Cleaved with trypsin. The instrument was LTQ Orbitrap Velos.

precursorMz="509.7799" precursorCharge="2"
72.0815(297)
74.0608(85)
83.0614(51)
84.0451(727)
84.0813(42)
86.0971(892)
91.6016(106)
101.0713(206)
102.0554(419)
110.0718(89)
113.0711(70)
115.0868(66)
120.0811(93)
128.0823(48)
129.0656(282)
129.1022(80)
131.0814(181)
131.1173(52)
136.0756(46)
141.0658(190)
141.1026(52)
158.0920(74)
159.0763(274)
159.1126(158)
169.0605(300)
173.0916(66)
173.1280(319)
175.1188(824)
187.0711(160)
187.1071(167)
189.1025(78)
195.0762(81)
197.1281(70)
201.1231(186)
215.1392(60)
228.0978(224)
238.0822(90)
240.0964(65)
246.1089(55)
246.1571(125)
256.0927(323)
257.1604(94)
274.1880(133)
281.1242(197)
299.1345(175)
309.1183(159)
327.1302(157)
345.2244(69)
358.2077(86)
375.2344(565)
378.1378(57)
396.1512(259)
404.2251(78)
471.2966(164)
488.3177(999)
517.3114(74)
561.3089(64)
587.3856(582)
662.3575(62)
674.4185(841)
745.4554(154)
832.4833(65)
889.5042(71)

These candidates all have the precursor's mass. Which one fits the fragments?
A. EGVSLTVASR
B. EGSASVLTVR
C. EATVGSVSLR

Option B, EGSASVLTVR. Matched ions (b and y): 4 for A, 10 for B and 3 for C.

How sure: secure
Fragment annotation: 72.0815 is imm. V; 74.0608 is imm. T; 84.0451 is imm. E-H2O; 86.0971 is imm. L/I; 102.0554 is a1; 158.0920 is y1-NH3; 159.0763 is a2; 159.1126 is internal SV-CO; 169.0605 is b2-H2O; 173.1280 is internal TV-CO; 175.1188 is y1; 187.0711 is b2; 187.1071 is internal SV; 197.1281 is internal LT-H2O; 201.1231 is internal TV; 215.1392 is internal LT; 246.1089 is a3; 256.0927 is b3-H2O; 257.1604 is y2-NH3; 274.1880 is y2; 327.1302 is b4-H2O; 358.2077 is y3-NH3; 375.2344 is y3; 471.2966 is y4-NH3; 488.3177 is y4; 587.3856 is y5; 674.4185 is y6; 745.4554 is y7; 832.4833 is y8; 889.5042 is y9